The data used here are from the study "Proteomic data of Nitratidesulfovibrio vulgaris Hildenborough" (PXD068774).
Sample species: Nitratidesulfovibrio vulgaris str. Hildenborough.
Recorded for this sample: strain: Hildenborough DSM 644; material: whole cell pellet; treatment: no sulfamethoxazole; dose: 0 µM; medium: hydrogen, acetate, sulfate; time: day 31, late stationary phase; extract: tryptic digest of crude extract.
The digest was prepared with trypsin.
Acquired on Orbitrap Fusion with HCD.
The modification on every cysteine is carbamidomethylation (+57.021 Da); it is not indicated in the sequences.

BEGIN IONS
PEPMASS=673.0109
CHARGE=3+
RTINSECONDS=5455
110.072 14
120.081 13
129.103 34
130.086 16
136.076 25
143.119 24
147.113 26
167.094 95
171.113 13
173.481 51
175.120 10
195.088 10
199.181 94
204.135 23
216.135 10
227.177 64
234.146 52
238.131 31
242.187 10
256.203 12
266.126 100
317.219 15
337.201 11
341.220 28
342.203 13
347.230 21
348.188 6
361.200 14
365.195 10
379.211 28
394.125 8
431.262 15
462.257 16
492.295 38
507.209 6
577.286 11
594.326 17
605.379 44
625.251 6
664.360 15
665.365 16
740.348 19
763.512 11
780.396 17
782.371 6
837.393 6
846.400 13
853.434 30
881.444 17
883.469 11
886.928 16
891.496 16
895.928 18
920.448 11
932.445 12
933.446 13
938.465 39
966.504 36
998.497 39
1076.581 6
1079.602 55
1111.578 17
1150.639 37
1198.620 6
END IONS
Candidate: no confident match